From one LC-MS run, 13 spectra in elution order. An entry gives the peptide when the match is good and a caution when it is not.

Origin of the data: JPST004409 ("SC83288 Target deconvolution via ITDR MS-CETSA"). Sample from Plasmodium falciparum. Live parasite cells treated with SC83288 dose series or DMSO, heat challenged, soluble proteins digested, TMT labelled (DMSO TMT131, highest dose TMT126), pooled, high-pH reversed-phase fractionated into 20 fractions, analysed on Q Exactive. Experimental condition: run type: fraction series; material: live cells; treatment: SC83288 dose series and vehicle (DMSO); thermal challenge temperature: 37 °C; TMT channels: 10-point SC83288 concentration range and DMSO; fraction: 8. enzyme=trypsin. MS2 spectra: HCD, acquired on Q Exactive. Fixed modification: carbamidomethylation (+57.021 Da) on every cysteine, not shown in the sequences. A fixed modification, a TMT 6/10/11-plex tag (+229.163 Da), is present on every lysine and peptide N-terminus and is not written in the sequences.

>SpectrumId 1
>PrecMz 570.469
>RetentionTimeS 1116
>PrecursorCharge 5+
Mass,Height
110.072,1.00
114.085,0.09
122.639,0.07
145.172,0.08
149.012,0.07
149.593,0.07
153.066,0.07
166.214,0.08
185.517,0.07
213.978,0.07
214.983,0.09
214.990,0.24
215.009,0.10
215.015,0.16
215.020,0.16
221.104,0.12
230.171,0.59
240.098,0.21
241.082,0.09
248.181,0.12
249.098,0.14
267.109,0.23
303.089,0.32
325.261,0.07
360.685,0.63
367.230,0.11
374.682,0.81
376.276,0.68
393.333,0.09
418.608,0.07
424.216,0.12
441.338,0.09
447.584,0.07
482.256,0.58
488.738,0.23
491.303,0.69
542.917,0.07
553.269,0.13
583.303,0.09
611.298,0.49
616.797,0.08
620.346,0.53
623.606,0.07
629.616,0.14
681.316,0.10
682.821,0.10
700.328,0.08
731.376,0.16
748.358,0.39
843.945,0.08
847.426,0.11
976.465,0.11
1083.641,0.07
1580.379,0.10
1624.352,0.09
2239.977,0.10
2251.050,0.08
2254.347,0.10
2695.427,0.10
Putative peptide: HDEHVEQQEQHSGDNTQEDK
Reliability: 99%
Modifications: only the fixed ones | Chemical formula: C110[13C]8H180N34[15N]2O46 | Intensity explained: 62% | Specificity: one end was not made by the enzyme
Annotated peaks: 110.07 is Imm-H, 230.17 is intact tag, 249.10 is internal EH-H2O, 267.11 is internal EH, 367.23 is b1, 374.68 is b4²⁺, 376.28 is y1, 424.22 is b5²⁺, 482.26 is b2, 488.74 is b6²⁺, 491.30 is y2, 542.92 is b11³⁺, 583.30 is a3, 611.30 is b3, 616.80 is b8²⁺, 620.35 is y3, 681.32 is b9²⁺, 731.38 is y4-NH3, 748.36 is b4, 847.43 is b5, 976.47 is b6

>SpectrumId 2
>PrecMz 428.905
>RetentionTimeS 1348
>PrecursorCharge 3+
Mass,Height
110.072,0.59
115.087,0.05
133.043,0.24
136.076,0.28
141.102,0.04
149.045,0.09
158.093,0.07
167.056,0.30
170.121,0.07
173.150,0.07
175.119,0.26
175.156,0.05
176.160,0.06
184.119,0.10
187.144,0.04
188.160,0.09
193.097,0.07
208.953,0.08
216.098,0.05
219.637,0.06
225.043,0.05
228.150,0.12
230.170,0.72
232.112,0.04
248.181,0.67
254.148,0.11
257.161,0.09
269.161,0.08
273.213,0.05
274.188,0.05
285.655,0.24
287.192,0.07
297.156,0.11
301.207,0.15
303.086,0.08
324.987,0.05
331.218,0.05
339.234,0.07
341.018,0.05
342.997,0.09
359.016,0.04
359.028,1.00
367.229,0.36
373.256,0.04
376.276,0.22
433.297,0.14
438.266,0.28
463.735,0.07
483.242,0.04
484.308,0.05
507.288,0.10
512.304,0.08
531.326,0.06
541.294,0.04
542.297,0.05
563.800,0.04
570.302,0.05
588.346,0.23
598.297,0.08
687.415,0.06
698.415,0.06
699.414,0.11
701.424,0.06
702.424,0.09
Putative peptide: HACVGGTVVR
Reliability: 99%
Modifications: only the fixed ones | Chemical formula: C51[13C]4H94N17[15N]O15S | Intensity explained: 38% | Specificity: one end was not made by the enzyme
Annotated peaks: 110.07 is Imm-H, 133.04 is Imm-C(cam), 158.09 is y1-NH3, 175.12 is y1, 184.12 is b1²⁺, 216.10 is internal GGT, 219.64 is b2²⁺, 230.17 is intact tag, 257.16 is y2-NH3, 274.19 is y2, 339.23 is a1, 367.23 is b1, 373.26 is y3, 438.27 is b2, 531.33 is y5, 570.30 is a3, 588.35 is y6, 598.30 is b3, 687.42 is y7

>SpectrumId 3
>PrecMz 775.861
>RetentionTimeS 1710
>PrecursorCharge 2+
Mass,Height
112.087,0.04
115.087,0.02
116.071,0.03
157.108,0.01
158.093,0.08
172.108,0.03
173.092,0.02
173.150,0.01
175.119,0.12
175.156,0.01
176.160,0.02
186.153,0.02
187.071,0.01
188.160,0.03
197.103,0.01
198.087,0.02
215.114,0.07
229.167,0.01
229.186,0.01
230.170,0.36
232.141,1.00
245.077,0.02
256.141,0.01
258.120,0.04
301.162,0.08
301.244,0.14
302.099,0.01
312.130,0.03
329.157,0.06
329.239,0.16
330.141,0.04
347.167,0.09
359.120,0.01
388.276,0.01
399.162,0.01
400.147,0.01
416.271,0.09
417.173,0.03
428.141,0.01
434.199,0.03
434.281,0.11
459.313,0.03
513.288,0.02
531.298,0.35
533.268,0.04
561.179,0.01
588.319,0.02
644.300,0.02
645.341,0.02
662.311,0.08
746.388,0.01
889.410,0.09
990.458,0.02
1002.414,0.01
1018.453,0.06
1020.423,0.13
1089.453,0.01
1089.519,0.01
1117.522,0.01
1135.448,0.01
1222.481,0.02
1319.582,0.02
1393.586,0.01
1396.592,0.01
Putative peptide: VSN[Deamidated]GGEDEVSN[Deamidated]GR
Reliability: 99%
Modifications: deamidation on N3 and deamidation on N11 | Chemical formula: C58[13C]4H100N17[15N]O28 | Intensity explained: 84%
Annotated peaks: 112.09 is Imm-R-NH3, 157.11 is y1-H2O, 158.09 is y1-NH3, 175.12 is y1, 187.07 is internal GE, 215.11 is y2-NH3, 230.17 is intact tag, 232.14 is y2, 245.08 is internal ED, 301.24 is a1, 302.10 is internal GED, 329.16 is y3-H2O, 329.24 is b1, 330.14 is y3-NH3, 347.17 is y3, 359.12 is internal N[Deamidated]GGE, 388.28 is a2, 416.27 is b2, 417.17 is y4-NH3, 434.20 is y4, 513.29 is b3-H2O, 531.30 is b3, 533.27 is y5, 588.32 is b4, 644.30 is y6-H2O, 645.34 is b5, 662.31 is y6, 889.41 is b7, 990.46 is a8, 1002.41 is y10-H2O, 1018.45 is b8, 1020.42 is y10, 1117.52 is b9, 1135.45 is y11, 1222.48 is y12, 1319.58 is b11

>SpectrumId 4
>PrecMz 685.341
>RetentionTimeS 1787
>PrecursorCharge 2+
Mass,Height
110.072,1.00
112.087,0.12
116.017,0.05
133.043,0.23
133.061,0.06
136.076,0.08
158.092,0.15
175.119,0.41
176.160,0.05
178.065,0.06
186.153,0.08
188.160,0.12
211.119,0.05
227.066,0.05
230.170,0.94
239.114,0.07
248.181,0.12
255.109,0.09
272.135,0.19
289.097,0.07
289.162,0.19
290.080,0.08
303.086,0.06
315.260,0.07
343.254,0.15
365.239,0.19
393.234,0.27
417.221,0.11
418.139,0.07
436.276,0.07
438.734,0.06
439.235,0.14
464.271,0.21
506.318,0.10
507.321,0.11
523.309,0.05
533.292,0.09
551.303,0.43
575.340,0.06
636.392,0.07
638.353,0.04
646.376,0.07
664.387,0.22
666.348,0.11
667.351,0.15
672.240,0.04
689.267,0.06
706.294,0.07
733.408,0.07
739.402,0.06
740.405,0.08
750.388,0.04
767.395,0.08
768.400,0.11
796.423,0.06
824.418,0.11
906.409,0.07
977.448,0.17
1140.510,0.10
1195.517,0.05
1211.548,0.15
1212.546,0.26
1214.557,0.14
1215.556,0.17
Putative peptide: YASICQ[Deamidated]QNR
Reliability: 80%
Close rivals: YASICQQ[Deamidated]NR, 20%
The fragments leave the site open.
Annotated peaks, taking the likeliest candidate: 112.09 is Imm-R-NH3, 133.04 is Imm-C(cam), 136.08 is Imm-Y, 158.09 is y1-NH3, 175.12 is y1, 230.17 is intact tag, 272.14 is y2-NH3, 289.16 is y2, 365.24 is a1, 393.23 is b1, 417.22 is y3, 418.14 is internal CQ[Deamidated]Q, 436.28 is a2, 464.27 is b2, 523.31 is a3, 533.29 is b3-H2O, 551.30 is b3, 636.39 is a4, 646.38 is b4-H2O, 664.39 is b4, 689.27 is y5-NH3, 706.29 is y5, 796.42 is a5, 824.42 is b5, 906.41 is y7, 977.45 is y8

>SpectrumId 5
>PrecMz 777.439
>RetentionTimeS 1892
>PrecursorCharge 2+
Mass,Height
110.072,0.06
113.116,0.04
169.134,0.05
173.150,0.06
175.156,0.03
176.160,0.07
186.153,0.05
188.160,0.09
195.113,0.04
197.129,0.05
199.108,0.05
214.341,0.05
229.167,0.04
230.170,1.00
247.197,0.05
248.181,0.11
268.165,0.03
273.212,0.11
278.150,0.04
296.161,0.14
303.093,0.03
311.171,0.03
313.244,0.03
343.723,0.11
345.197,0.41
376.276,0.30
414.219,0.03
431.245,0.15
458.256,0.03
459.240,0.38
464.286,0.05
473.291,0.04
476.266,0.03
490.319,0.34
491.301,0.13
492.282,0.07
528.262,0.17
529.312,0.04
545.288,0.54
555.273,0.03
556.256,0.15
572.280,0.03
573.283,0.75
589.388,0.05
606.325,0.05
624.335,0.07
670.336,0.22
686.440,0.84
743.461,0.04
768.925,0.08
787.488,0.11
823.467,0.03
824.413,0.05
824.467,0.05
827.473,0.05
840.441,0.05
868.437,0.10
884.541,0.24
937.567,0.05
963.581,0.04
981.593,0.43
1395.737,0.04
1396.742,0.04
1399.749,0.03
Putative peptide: N[Deamidated]NNPPTPVNK
Reliability: 98%
Modifications: deamidation on N1 | Chemical formula: C62[13C]8H114N16[15N]2O21 | Intensity explained: 79%
Annotated peaks: 169.13 is internal PV-CO, 195.11 is internal PP, 197.13 is internal PV, 199.11 is internal PT, 230.17 is intact tag, 278.15 is internal PPT-H2O, 296.16 is internal PPT, 311.17 is internal PVN, 345.20 is b1, 376.28 is y1, 431.25 is a2, 459.24 is b2, 473.29 is y2-NH3, 490.32 is y2, 491.30 is y7²⁺, 492.28 is internal PPTPV, 545.29 is a3, 555.27 is b3-H2O, 556.26 is b3-NH3, 573.28 is b3, 589.39 is y3, 606.33 is internal PPTPVN, 670.34 is b4, 686.44 is y4, 768.93 is parent-NH3²⁺, 787.49 is y5, 840.44 is a6, 868.44 is b6, 884.54 is y6, 963.58 is y7-H2O, 981.59 is y7

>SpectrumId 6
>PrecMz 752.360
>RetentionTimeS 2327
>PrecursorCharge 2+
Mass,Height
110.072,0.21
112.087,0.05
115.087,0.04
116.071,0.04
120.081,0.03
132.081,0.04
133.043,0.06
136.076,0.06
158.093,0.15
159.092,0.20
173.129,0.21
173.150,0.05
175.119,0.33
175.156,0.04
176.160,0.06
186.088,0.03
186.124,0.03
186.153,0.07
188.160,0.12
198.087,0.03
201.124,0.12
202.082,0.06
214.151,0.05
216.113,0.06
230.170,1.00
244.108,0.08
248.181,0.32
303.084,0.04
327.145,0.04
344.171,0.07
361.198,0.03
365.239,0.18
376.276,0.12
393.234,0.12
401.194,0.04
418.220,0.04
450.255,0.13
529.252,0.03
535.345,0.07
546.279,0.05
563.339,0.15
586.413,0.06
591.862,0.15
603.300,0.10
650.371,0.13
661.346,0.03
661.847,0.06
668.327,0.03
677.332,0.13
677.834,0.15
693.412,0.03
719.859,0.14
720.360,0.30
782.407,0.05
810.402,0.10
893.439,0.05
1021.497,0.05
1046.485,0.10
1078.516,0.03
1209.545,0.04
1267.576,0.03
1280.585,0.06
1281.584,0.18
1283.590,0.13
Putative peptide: YGLSCM[Oxidation]QGWR via the M+1 peak
Reliability: 99%
Modifications: oxidation on M6 | Chemical formula: C62[13C]4H100N17[15N]O18S2 | Intensity explained: 55%
Annotated peaks: 112.09 is Imm-R-NH3, 133.04 is Imm-C(cam), 136.08 is Imm-Y, 158.09 is y1-NH3, 159.09 is Imm-W, 175.12 is y1, 230.17 is intact tag, 344.17 is y2-NH3, 361.20 is y2, 365.24 is a1, 393.23 is b1, 401.19 is y3-NH3, 418.22 is y3, 450.26 is b2, 529.25 is y4-NH3, 535.35 is a3, 546.28 is y4, 563.34 is b3, 650.37 is b4, 719.86 is parent-CH4SO²⁺, 720.36 is parent-CH4SO²⁺ 13C, 782.41 is a5, 810.40 is b5, 893.44 is b6-CH4SO, 1021.50 is b7-CH4SO, 1046.49 is y9-CH4SO, 1078.52 is b8-CH4SO

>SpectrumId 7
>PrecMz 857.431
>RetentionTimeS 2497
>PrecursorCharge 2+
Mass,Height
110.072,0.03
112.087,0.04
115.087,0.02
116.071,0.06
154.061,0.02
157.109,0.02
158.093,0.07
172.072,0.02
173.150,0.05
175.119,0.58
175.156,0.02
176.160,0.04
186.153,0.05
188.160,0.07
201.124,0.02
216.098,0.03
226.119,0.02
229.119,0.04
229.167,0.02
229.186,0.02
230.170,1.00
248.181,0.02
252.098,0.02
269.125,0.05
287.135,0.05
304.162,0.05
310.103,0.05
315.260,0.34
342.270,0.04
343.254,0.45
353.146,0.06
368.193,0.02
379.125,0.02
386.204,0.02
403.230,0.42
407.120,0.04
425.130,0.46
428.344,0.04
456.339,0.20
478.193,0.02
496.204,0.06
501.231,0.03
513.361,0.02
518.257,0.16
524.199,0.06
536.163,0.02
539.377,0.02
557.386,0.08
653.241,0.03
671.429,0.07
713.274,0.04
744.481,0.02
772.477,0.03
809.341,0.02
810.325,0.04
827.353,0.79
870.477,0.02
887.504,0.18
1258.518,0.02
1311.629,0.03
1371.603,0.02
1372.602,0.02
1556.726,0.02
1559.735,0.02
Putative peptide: ILTNTDPN[Ammonia-loss]DDVER
Reliability: 75%
Annotated peaks: 112.09 is Imm-R-NH3, 157.11 is y1-H2O, 158.09 is y1-NH3, 175.12 is y1, 201.12 is internal VE-CO, 216.10 is internal TN, 229.12 is internal VE, 230.17 is intact tag, 287.14 is y2-NH3, 304.16 is y2, 310.10 is internal DPN[Ammonia-loss], 315.26 is a1, 343.25 is b1, 386.20 is y3-NH3, 403.23 is y3, 425.13 is internal DPN[Ammonia-loss]D, 428.34 is a2, 456.34 is b2, 501.23 is y4-NH3, 518.26 is y4, 524.20 is internal PN[Ammonia-loss]DDV, 539.38 is b3-H2O, 557.39 is b3, 653.24 is internal PN[Ammonia-loss]DDVE, 671.43 is b4, 713.27 is y6-NH3, 744.48 is a5, 772.48 is b5, 809.34 is y7-H2O, 810.33 is y7-NH3, 827.35 is y7, 870.48 is b6-NH3, 887.50 is b6, 1258.52 is y11, 1311.63 is b10, 1371.60 is y12, 1372.60 is y12 13C

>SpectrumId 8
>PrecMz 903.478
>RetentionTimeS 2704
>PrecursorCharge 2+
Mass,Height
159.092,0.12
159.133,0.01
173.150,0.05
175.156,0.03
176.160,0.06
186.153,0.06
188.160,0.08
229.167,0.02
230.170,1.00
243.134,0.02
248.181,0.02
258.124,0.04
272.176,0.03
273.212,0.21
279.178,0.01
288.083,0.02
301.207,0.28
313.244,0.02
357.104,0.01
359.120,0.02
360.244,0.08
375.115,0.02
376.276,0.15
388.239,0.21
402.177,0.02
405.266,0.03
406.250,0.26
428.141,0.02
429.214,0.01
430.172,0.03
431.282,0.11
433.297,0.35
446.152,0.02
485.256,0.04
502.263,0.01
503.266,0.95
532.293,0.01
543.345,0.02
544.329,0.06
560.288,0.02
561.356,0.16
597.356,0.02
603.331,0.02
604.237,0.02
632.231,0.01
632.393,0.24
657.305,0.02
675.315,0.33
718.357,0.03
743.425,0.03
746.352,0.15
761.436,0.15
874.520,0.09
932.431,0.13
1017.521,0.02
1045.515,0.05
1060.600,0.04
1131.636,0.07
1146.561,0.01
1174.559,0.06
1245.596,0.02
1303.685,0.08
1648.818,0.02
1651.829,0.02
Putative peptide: ASN[Deamidated]GDAWIEAQGK
Reliability: 99%
Modifications: deamidation on N3 | Chemical formula: C73[13C]8H126N18[15N]2O26 | Intensity explained: 84%
Annotated peaks: 159.09 is Imm-W, 230.17 is intact tag, 243.13 is internal IE, 258.12 is internal AW, 273.21 is a1, 288.08 is internal N[Deamidated]GD, 301.21 is b1, 359.12 is internal N[Deamidated]GDA, 360.24 is a2, 375.12 is internal SN[Deamidated]GD, 376.28 is y1, 388.24 is b2, 429.21 is internal WIE, 430.17 is internal GDAW, 433.30 is y2, 485.26 is b3-H2O, 503.27 is b3, 532.29 is a4, 543.35 is y3-H2O, 544.33 is y3-NH3, 560.29 is b4, 561.36 is y3, 632.39 is y4, 657.31 is b5-H2O, 675.32 is b5, 718.36 is a6, 743.43 is y5-H2O, 746.35 is b6, 761.44 is y5, 874.52 is y6, 932.43 is b7, 1017.52 is a8, 1045.52 is b8, 1060.60 is y7, 1131.64 is y8, 1146.56 is a9, 1174.56 is b9, 1245.60 is b10, 1303.69 is y10

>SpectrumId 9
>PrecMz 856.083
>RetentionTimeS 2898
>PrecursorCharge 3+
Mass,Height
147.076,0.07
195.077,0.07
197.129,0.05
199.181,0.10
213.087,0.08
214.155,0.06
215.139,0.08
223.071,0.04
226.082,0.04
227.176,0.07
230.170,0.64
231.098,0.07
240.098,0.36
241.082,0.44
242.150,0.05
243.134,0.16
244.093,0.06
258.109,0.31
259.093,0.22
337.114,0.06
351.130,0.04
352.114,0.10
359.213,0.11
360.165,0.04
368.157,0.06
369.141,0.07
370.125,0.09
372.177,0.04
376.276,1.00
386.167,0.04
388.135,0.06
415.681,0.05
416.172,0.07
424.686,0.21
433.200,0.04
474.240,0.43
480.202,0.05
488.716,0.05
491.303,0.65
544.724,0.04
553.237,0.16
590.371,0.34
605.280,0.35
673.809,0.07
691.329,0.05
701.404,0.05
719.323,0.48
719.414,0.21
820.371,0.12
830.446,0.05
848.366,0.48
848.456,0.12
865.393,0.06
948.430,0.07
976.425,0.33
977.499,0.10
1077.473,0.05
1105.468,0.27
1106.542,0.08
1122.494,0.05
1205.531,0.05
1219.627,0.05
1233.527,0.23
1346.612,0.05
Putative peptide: EDMNEQEQLLEEEEVDK via the M+1 peak
Reliability: 99%
Modifications: only the fixed ones | Chemical formula: C101[13C]8H175N23[15N]2O43S | Intensity explained: 85%
Annotated peaks: 199.18 is internal LL-CO, 214.16 is internal QL-CO, 215.14 is internal LE-CO, 226.08 is internal NE-H2O, 227.18 is internal LL, 230.17 is intact tag, 231.10 is internal EE-CO, 240.10 is internal EQ-H2O, 241.08 is internal EE-H2O, 242.15 is internal QL, 243.13 is internal LE, 244.09 is internal NE, 258.11 is internal EQ, 259.09 is internal EE, 359.21 is b1, 368.16 is internal QEQ-H2O, 370.13 is internal EEE-H2O, 372.18 is internal LEE, 376.28 is y1, 386.17 is internal QEQ, 388.14 is internal EEE, 474.24 is b2, 491.30 is y2, 590.37 is y3, 605.28 is b3, 691.33 is a4, 701.40 is y4-H2O, 719.32 is b4, 719.41 is y4, 820.37 is a5, 830.45 is y5-H2O, 848.37 is b5, 848.46 is y5, 948.43 is a6, 976.43 is b6, 977.50 is y6, 1077.47 is a7, 1105.47 is b7, 1106.54 is y7, 1205.53 is a8, 1219.63 is y8, 1233.53 is b8, 1346.61 is b9

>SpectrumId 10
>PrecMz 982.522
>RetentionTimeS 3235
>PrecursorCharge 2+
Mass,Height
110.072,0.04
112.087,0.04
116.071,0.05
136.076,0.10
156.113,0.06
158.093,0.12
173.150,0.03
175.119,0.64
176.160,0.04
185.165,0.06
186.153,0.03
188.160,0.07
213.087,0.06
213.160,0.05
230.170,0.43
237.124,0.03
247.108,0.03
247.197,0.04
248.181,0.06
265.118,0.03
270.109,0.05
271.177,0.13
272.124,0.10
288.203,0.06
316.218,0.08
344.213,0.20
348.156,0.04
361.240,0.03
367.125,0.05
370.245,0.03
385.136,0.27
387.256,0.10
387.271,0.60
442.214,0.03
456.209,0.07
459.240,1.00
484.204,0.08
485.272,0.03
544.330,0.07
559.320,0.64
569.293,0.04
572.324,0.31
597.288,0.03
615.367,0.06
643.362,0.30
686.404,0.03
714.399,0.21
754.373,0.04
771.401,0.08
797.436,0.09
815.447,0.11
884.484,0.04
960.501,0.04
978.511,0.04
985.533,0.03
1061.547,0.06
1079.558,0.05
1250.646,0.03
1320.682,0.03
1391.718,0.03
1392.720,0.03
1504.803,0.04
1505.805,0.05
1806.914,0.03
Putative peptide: NDLAATYTLPDGDVLR via the M+1 peak
Reliability: 99%
Modifications: only the fixed ones | Chemical formula: C83[13C]4H140N21[15N]O29 | Intensity explained: 89%
Annotated peaks: 112.09 is Imm-R-NH3, 136.08 is Imm-Y, 158.09 is y1-NH3, 175.12 is y1, 185.17 is internal VL-CO, 213.09 is internal PD, 213.16 is internal VL, 230.17 is intact tag, 237.12 is internal TY-CO, 247.11 is internal TY-H2O, 265.12 is internal TY, 270.11 is internal PDG, 271.18 is y2-NH3, 272.12 is internal GDV, 288.20 is y2, 316.22 is a1, 344.21 is b1, 370.25 is y3-NH3, 385.14 is internal PDGD, 387.27 is y3, 442.21 is b2-NH3, 459.24 is b2, 484.20 is internal PDGDV, 485.27 is y4-NH3, 544.33 is a3, 559.32 is y5, 572.32 is b3, 597.29 is internal PDGDVL, 615.37 is a4, 643.36 is b4, 686.40 is a5, 714.40 is b5, 754.37 is y7-NH3, 771.40 is y7, 797.44 is b6-H2O, 815.45 is b6, 884.48 is y8, 960.50 is b7-H2O, 978.51 is b7, 985.53 is y9, 1061.55 is b8-H2O, 1079.56 is b8, 1320.68 is y12, 1391.72 is y13, 1392.72 is y13 13C, 1504.80 is y14, 1505.81 is y14 13C

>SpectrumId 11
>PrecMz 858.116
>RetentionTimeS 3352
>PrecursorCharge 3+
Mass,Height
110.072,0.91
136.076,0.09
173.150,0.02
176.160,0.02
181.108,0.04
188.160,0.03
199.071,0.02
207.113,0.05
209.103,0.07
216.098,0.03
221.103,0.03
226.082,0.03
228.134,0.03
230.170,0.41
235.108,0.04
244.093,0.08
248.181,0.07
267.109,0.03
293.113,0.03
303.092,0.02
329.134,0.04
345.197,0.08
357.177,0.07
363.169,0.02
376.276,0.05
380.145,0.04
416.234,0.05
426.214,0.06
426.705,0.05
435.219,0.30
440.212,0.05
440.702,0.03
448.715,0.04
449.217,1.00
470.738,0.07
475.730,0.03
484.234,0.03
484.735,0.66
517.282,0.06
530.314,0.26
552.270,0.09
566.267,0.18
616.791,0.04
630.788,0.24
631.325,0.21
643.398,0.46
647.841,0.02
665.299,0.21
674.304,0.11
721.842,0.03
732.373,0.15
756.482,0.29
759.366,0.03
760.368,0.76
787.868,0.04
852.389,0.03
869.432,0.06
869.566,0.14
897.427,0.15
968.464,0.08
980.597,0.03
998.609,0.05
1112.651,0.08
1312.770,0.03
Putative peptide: DATNEHAYESLNELILD[Dehydrated]GK
Reliability: 90%
Modifications: dehydration on D17 | Chemical formula: C107[13C]8H180N26[15N]2O38 | Intensity explained: 88%
Annotated peaks: 110.07 is Imm-H, 136.08 is Imm-Y, 181.11 is internal HA-CO, 207.11 is internal AY-CO, 209.10 is internal HA, 216.10 is internal TN, 226.08 is internal NE-H2O, 228.13 is internal LN, 230.17 is intact tag, 235.11 is internal AY, 244.09 is internal NE, 267.11 is internal EH, 293.11 is internal YE, 345.20 is b1, 357.18 is internal LNE, 376.28 is y1, 380.15 is internal YES, 416.23 is b2, 440.21 is b6-H2O²⁺, 440.70 is b6-NH3²⁺, 449.22 is b6²⁺, 475.73 is b7-H2O²⁺, 484.74 is b7²⁺, 517.28 is b3, 530.31 is y3, 566.27 is b8²⁺, 630.79 is b9²⁺, 631.33 is b4, 643.40 is y4, 665.30 is b10-H2O²⁺, 674.30 is b10²⁺, 721.84 is b11-H2O²⁺, 732.37 is a5, 756.48 is y5, 760.37 is b5, 787.87 is b12²⁺, 852.39 is b13²⁺, 869.43 is a6, 869.57 is y6, 897.43 is b6, 968.46 is b7, 980.60 is y7-H2O, 998.61 is y7, 1112.65 is y8, 1312.77 is y10

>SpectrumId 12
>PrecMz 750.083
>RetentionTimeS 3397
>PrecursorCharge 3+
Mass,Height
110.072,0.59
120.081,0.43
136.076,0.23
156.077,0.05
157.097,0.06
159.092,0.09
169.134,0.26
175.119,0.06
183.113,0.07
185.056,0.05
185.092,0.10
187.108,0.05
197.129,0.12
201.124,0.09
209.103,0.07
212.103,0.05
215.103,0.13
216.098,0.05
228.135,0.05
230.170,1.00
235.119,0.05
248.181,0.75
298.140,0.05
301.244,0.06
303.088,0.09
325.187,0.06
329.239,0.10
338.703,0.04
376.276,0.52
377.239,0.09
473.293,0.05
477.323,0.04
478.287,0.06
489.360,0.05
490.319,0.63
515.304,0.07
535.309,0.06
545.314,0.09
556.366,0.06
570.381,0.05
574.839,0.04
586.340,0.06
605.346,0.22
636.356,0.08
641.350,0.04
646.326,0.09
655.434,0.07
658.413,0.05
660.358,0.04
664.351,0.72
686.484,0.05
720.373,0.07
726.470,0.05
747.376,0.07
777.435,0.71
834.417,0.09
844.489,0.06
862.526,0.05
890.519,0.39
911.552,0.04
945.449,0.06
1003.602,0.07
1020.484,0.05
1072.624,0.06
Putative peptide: FTGELIISPVQNDN[Deamidated]NK
Reliability: 90%
Modifications: deamidation on N14 | Chemical formula: C94[13C]8H164N22[15N]2O32 | Intensity explained: 63%
Annotated peaks: 120.08 is Imm-F, 157.10 is internal SP-CO, 169.13 is internal PV-CO, 183.11 is internal IS-H2O, 185.09 is internal SP, 197.13 is internal PV, 201.12 is internal IS, 228.14 is internal VQ, 230.17 is intact tag, 325.19 is internal PVQ, 376.28 is y1, 377.24 is b1, 473.29 is y2-NH3, 478.29 is b2, 490.32 is y2, 535.31 is b3, 605.35 is y3, 636.36 is a4, 664.35 is b4, 720.37 is y4, 777.44 is b5, 834.42 is y5, 862.53 is a6, 890.52 is b6, 945.45 is y6-NH3, 1003.60 is b7, 1072.62 is b8-H2O

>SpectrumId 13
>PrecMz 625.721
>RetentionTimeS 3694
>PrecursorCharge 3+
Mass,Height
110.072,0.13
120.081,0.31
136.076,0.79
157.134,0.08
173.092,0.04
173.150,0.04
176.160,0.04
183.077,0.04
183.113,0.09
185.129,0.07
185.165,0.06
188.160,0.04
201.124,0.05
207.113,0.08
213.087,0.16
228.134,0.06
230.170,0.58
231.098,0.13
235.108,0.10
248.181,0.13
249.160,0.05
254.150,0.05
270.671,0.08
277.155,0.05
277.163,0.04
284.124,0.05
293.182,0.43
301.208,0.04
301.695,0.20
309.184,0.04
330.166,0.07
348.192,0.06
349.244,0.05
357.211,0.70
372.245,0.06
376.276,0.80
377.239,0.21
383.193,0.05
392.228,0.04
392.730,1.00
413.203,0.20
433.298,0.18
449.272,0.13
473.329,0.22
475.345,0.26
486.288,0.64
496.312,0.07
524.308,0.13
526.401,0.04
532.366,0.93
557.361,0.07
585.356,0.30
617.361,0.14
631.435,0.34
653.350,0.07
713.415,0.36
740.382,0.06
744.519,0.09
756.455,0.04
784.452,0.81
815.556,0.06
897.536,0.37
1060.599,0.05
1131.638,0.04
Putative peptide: AANVQALYALVGVK
Reliability: 99%
Modifications: only the fixed ones | Chemical formula: C81[13C]8H149N19[15N]2O22 | Intensity explained: 57% | Specificity: one end was not made by the enzyme
Annotated peaks: 136.08 is Imm-Y, 157.13 is internal AL-CO, 185.13 is internal AL, 207.11 is internal YA-CO, 228.13 is internal VQ, 230.17 is intact tag, 235.11 is internal YA, 249.16 is internal LY-CO, 277.16 is internal LY, 301.21 is b1, 348.19 is internal ALY, 372.25 is b2, 376.28 is y1, 475.35 is y2, 486.29 is b3, 532.37 is y3, 557.36 is a4, 585.36 is b4, 631.44 is y4, 713.42 is b5, 744.52 is y5, 756.46 is a6, 784.45 is b6, 815.56 is y6, 897.54 is b7, 1060.60 is b8, 1131.64 is b9